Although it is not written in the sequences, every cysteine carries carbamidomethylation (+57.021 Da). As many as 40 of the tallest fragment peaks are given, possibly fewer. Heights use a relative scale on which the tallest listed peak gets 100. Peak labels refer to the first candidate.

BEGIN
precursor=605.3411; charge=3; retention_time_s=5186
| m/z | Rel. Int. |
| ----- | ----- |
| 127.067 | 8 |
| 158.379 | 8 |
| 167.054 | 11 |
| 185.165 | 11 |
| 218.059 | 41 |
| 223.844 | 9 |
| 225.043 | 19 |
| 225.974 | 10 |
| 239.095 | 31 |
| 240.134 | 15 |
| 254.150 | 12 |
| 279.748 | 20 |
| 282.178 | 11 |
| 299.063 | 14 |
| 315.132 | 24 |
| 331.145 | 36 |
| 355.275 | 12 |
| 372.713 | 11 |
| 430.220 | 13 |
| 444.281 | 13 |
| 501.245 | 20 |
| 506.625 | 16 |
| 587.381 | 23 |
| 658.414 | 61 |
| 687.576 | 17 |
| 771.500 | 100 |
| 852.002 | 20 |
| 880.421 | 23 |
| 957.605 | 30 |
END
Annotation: {"771.500": "y7", "658.414": "y6", "218.059": "b2", "331.145": "b3", "957.605": "y9", "315.132": "int(AQD)", "587.381": "y5", "501.245": "b5", "430.220": "b4"}
First choice: GCIVAQDLSVLALS[Formyl]IVK
Probability: 0.85
Not ruled out: something unlisted, 0.15
Monoisotopic mass: 1813.0019 Da; Error: -0.2 ppm; Backbone bonds with an ion: 8 of 16; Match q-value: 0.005; Source protein: Small ribosomal subunit protein eS6 (RPS6A, A0A1D8PL99); Protein's organism: Candida albicans

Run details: Material from Candida albicans was analysed. The sample: strain: T0; genotype: wild type; material: cells; medium: YPD; time: exponential phase (OD 1.0-1.5). The proteins underwent trypsin digestion. MS instrument: Q Exactive.